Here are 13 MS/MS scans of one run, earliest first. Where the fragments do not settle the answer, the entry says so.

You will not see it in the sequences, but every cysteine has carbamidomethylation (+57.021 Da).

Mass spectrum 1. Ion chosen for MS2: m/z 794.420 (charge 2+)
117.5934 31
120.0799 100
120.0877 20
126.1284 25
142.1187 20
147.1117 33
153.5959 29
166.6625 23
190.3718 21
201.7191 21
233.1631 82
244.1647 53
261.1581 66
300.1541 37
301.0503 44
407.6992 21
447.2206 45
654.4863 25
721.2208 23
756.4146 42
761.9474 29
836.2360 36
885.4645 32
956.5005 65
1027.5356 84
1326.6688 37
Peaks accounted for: Imm-F (120.08), y1 (147.11), a2 (233.16), y2 (244.16), b2 (261.16), internal LAD (300.15), b4 (447.22), y7 (756.41), y8 (885.46), y9 (956.50), y10 (1027.54), y13 (1326.67)
Ranked matches:
- FLADIAAEMGRPAPK at M+1 [99%]
Source protein: Putative transmembrane signal transduction receptor and sigma-54 dependent response regulator (NITMOv2_0792, A0A0K2G9E2)

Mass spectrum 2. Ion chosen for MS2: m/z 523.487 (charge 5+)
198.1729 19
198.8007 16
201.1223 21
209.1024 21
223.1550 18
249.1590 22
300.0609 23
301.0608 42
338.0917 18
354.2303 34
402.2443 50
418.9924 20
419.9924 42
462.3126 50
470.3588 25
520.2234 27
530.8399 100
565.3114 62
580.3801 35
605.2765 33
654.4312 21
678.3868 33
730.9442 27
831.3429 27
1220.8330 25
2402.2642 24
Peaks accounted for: internal AH (209.10), y9+++ (354.23), y8++ (462.31), b9++ (520.22), y9++ (530.84), y10++ (580.38), b11++ (605.28), y6 (654.43), y13++ (730.94), b7 (831.34)
Ranked matches:
- DSRIEDDAHLGPFVHLRPGVLIR at M+1 [90%]
Source protein: Bifunctional protein GlmU (glmU, A0A0K2GFU2)

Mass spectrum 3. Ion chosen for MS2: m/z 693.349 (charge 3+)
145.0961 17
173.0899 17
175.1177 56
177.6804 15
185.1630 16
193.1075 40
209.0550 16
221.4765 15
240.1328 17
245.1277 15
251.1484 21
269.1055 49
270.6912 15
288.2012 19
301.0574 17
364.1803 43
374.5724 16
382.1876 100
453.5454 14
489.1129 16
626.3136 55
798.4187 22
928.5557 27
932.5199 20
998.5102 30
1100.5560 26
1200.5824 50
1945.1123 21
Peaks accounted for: internal TA-CO (145.10), internal TA (173.09), y1 (175.12), internal PF (245.13), internal HL (251.15), b2 (269.11), b3-H2O (364.18), b3 (382.19), b5 (626.31), y6 (798.42), y8 (998.51), y10 (1200.58)
Ranked matches:
- HMIPFHLTTAEFFETVR at M+2 [90%]
Source protein: Polyamine aminopropyltransferase (speE, A0A0K2GJR7)

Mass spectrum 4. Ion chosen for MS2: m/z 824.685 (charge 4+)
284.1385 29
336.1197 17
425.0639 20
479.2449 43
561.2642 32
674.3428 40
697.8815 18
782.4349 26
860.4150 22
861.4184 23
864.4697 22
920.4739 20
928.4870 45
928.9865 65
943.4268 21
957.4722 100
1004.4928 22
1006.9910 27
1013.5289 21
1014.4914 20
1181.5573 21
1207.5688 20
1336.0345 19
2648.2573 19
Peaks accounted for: y8++ (479.24), y5 (561.26), y6 (674.34), b15++ (782.43), y7 (860.42), y7 M+1 (861.42), y8 (957.47), b19++ (1013.53)
Ranked matches:
- AVPLSPPRPIPTAHELGYEPLTPWIEAGER at M+2 [60%]
- something unlisted [40%]

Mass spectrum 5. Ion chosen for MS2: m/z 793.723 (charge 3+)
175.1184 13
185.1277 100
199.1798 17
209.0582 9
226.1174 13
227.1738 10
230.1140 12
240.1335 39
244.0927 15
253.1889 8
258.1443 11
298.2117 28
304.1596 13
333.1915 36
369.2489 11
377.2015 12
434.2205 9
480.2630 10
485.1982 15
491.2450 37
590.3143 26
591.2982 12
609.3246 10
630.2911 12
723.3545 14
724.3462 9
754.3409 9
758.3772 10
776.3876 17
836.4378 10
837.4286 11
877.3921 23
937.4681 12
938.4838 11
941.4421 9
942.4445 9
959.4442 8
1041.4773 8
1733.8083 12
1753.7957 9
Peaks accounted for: b2 (185.13), internal LL-CO (199.18), internal PQ (226.12), internal LL (227.17), internal EK-H2O (240.13), internal DQ (244.09), internal EK (258.14), b3 (298.21), y2 (333.19), b4 (369.25), y3 (480.26), y4-NH3 (591.30), y5 (723.35), y6 (836.44), y14++ (877.39), y7 (937.47), y15++ (941.44), y17++ (1041.48), y14 (1753.80)
Ranked matches:
- ALLAEKPQSGDYFTLDQFWK with a sodium ion in place of a proton (+21.982 Da); the site is not settled [90%]
Source protein: Uncharacterized protein (NITMOv2_0363, A0A0K2G7F4)

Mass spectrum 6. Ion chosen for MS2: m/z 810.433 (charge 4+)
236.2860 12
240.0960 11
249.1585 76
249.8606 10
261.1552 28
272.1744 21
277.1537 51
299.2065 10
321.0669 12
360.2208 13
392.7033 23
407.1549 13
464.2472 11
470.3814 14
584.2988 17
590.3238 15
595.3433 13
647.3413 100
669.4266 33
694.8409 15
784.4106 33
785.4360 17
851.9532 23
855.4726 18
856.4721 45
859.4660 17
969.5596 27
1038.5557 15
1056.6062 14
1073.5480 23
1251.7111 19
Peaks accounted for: y2 (261.16), y3 (360.22), internal PETKQ (584.30), y6 (669.43), b7 (785.44), y8 (855.47), b8 (856.47), b9 (969.56), y12 (1251.71)
Ranked matches:
- SIDKDLLAILCCPETKQPVSLADPVLVNK at M+2 [75%]
- SIDKDLLAILCCPETKQ[Deamidated]PVSLADPVLVNK at M+1 [15%]
The 1 Da shift has two readings: isotope or deamidation.
Source protein: Uncharacterized protein (NITMOv2_0249, A0A0K2G6W1)

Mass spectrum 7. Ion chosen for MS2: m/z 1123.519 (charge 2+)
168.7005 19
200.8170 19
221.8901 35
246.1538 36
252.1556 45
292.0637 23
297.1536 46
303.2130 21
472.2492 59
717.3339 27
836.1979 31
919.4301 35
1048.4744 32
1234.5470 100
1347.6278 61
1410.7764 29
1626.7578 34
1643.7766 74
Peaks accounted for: y2 (246.15), internal PAQ (297.15), y4 (472.25), y6 (717.33), y8 (919.43), y9 (1048.47), y10 (1234.55), y11 (1347.63), y14-NH3 (1626.76), y14 (1643.78)
Ranked matches:
- GLGEMNPAQLWETTMNPEAR at M+1 [90%]
Source protein: DNA gyrase subunit B (gyrB, A0A0K2G792)

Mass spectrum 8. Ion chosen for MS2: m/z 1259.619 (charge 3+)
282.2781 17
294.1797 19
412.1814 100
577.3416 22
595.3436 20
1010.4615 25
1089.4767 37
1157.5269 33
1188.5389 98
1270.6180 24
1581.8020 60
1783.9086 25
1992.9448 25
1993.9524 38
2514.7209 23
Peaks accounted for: y2 (294.18), a3 (412.18), internal PSSPLI (595.34), y9 (1010.46), b9 (1089.48), y10 (1157.53), b10 (1188.54), y11 (1270.62), y14 (1581.80)
Ranked matches:
- YFEQQGHQAVPSSPLIPQADPTLLFTNAGMNQFK at M+2 [30%]
- YFEQQGHQAVPSSPLIPQ[Deamidated]ADPTLLFTNAGMNQFK at M+1 [25%]
- something unlisted [45%]
The 1 Da shift has two readings: isotope or deamidation.

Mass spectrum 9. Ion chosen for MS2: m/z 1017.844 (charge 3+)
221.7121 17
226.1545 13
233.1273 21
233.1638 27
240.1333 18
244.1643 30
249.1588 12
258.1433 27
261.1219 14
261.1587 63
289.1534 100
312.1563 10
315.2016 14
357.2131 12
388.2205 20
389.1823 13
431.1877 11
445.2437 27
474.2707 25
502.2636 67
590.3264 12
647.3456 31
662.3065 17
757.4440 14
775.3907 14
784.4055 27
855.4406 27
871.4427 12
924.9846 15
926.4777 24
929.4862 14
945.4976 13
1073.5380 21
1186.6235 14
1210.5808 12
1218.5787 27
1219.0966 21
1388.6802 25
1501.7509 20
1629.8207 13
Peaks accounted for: y2-H2O (226.15), b3-H2O (240.13), y2 (244.16), b3 (258.14), y3 (315.20), internal GSLV (357.21), y11++ (590.33), y7 (757.44), y14-NH3++ (784.41), y8-NH3 (855.44), y9 (929.49), y25-NH3++ (1388.68)
Ranked matches:
- IGSLVTCLLAEHGDYEIHLGDITLDAPK at M+1 [90%]
Source protein: Saccharopine dehydrogenase (NITMOv2_4412, A0A0K2GJI1)

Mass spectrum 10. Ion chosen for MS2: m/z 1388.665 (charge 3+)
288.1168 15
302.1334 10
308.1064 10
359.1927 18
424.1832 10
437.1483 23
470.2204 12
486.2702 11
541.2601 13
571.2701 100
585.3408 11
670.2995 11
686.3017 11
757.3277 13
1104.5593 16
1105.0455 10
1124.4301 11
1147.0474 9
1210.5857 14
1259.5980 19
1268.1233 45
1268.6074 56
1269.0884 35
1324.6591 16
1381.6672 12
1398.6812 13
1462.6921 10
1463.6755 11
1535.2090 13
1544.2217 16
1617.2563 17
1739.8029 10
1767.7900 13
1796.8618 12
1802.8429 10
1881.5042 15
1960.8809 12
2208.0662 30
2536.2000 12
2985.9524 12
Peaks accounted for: b3 (288.12), internal TAE (302.13), internal FC (308.11), y3 (359.19), internal EFC (437.15), b5-H2O (470.22), internal PFAGI (486.27), b6-H2O (541.26), y5 (571.27), b7-H2O (670.30), y6 (686.30), y7 (757.33), y10 (1124.43), y23-NH3++ (1259.60), y23++ (1268.12), b23++ (1268.61), y25-NH3++ (1381.67), b13-H2O (1463.68), b32++ (1796.86), y31++ (1802.84), b23 (2536.20)
Ranked matches:
- GTEVTAEFCEFLPFAGIVVNTRPFKVEN[Deamidated]HDADPDDPK at M+1 [50%]
- GTEVTAEFCEFLPFAGIVVNTRPFKVENHDADPDDPK at M+2 [20%]
- GTEVTAEFCEFLPFAGIVVN[Deamidated]TRPFKVENHDADPDDPK at M+1 [20%]
The 1 Da shift has two readings: isotope or deamidation.
Source protein: Rhamnogalacturonan lyase domain-containing protein (NITMOv2_3655, A0A0K2GHF5)

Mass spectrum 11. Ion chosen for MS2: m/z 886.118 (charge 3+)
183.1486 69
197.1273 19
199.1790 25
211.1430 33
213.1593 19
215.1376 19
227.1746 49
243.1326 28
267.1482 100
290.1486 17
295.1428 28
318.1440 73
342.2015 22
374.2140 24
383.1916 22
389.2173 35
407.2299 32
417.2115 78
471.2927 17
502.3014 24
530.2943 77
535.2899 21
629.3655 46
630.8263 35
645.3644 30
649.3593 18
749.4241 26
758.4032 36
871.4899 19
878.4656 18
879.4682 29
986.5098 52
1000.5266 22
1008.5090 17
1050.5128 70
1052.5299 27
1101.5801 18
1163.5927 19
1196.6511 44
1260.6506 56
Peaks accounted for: a2 (267.15), b2 (295.14), internal PGY (318.14), internal LVE (342.20), internal PLGD (383.19), y3-H2O (389.22), y3 (407.23), internal PGYV (417.21), y4-CH4SO (471.29), internal PGYVL (530.29), y4 (535.29), internal PGYVLV (629.37), y11++ (630.83), y6 (749.42), y7 (878.47), y7 M+1 (879.47), y9-CH4SO (986.51), y9 (1050.51), b9 (1052.53), y10 (1163.59), y11-CH4SO (1196.65), y11 (1260.65)
Ranked matches:
- FFPGYVLVELETPLGDETLQM[Oxidation]IK at M+1 [90%]
Source protein: Transcription termination/antitermination protein NusG (nusG, A0A0K2G9J3)

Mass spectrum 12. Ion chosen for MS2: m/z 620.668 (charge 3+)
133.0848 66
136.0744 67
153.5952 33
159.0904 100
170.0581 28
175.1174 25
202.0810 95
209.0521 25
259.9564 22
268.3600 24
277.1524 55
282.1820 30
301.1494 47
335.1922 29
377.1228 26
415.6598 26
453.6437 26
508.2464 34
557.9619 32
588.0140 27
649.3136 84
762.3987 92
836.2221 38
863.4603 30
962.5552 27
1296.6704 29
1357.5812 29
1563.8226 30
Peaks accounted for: Imm-W (159.09), b2 (202.08), b3 (301.15), y3 (335.19), y6 (649.31), y7 (762.40)
Ranked matches:
- SNVVDAILWVLGEQSTK at M+1 [90%]
Source protein: Chromosome partition protein Smc (smc, A0A0K2G869)

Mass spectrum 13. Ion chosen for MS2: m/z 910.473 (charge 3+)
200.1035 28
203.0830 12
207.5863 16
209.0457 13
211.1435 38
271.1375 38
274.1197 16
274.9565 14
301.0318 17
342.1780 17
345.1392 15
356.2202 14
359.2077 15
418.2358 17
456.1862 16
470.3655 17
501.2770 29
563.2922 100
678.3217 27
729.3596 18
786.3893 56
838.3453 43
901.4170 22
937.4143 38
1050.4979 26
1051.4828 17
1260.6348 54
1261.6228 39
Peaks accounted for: b2 (200.10), internal AM (203.08), internal PL (211.14), b3 (271.14), internal AMA (274.12), y3-NH3 (342.18), internal TDQ (345.14), y3 (359.21), b5-NH3 (456.19), y5 (563.29), y6 (678.32), y7 (838.35), y8 (937.41), y9 (1050.50), y11 (1260.63)
Ranked matches:
- AQAMAALLELITDQPLIVCN[Deamidated]GFPSR [90%]
Source protein: Sulfopyruvate decarboxylase, beta subunit (comE, A0A0K2G7V5)

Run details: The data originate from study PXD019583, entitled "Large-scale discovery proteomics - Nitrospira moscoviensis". Sample organism: Nitrospira moscoviensis. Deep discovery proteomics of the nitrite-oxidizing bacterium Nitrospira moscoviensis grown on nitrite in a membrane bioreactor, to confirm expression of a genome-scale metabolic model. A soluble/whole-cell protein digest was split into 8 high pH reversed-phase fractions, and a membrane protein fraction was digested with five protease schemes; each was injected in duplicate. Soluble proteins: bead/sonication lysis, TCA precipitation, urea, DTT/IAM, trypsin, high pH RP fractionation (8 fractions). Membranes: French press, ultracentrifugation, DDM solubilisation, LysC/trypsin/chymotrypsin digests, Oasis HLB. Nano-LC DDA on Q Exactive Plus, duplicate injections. Recorded for this sample: run type: fraction series; strain: M-1; genome: NZ_CP011801.1; material: cells; medium: NOB mineral salts medium with nitrite; setting: membrane bioreactor, steady state; extract: soluble protein fraction, high pH reversed-phase fractionated; fraction: high pH fraction 7. Protease for the digest: trypsin.